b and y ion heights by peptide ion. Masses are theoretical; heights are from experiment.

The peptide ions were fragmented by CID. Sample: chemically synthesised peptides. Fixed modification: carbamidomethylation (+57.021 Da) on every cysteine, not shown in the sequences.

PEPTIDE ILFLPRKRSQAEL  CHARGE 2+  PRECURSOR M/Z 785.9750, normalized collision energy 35
227.175	30	b2
261.145	10	y2
374.244	100	b3
460.240	20	y4
487.328	20	b4
512.843	50	b8²⁺
542.815	70	y9²⁺
547.272	20	y5
556.359	30	b9²⁺
599.357	50	y10²⁺
620.388	50	b10²⁺
655.906	110	b11²⁺
672.891	50	y11²⁺
703.373	60	y6
720.428	589	b12²⁺
729.433	999	y12²⁺
740.482	50	b6
831.468	80	y7
868.577	40	b7
1024.678	60	b8
1084.622	40	y9
1197.706	20	y10
1310.806	10	b11

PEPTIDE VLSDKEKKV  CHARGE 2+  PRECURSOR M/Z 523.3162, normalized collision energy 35
213.160	129	b2
246.181	82	y2
300.192	35	b3
316.211	24	y5²⁺
336.682	24	b6²⁺
374.276	141	y3
400.729	35	b7²⁺
415.219	200	b4
417.240	270	y7²⁺
464.777	999	b8²⁺
473.782	694	y8²⁺
503.319	47	y4
543.314	24	b5
631.414	82	y5
672.356	176	b6
746.441	35	y6
800.451	176	b7
833.473	447	y7
928.546	35	b8
946.557	24	y8

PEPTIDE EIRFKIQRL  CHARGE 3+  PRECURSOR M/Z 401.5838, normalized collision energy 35
208.634	46	y3²⁺
265.176	604	y4²⁺
288.203	93	y2
329.224	186	y5²⁺
394.245	93	b6²⁺
416.262	999	y3
480.809	325	y7²⁺
529.346	767	y4
536.325	349	b8²⁺
537.351	93	y8²⁺
546.303	116	b4
657.441	139	y5
674.398	232	b5